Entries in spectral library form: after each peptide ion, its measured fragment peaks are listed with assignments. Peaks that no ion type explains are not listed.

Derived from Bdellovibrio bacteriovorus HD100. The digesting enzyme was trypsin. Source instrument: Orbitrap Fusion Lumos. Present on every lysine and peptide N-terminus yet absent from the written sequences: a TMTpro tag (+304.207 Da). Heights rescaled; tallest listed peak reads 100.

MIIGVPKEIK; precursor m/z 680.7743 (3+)
305.214[48] tag ion
408.260[16] a1
436.254[66] b1
451.319[88] y1
549.339[52] b2
564.403[24] y2
611.903[100] y5^2
659.403[25] int(PKE)
662.421[46] b3
689.948[21] y7^2
719.443[52] b4
746.490[16] y8^2
795.498[20] b9^2
803.034[18] y9^2
818.514[68] b5
1222.798[37] y5
1378.888[10] y7
Certainty: confident